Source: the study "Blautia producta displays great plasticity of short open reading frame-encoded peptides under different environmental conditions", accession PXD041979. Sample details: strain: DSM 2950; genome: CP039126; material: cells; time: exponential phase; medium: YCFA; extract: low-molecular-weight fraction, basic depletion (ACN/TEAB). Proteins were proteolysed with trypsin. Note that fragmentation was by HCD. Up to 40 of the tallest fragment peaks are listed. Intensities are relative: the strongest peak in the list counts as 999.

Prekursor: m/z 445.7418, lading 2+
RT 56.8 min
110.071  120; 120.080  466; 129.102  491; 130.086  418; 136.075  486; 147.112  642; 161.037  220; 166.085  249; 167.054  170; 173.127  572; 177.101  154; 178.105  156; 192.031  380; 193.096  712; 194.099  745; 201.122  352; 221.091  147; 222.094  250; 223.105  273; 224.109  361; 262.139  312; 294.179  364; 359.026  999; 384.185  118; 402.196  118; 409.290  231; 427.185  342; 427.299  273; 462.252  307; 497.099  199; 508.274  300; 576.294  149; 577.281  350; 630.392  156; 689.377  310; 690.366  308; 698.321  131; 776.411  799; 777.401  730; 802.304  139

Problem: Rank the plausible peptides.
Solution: SLLDSDLK, probability 0.90

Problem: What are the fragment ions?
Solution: 129.102 y1-H2O, 130.086 y1-NH3, 147.112 y1, 173.127 a2, 201.122 b2, 462.252 y4, 577.281 y5, 690.366 y6

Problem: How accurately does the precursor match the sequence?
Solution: Calculation gives m/z 445.7451, hence an error of -7.4 ppm.

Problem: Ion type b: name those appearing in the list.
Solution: b2.

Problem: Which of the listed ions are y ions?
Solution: y1, y4, y5 and y6.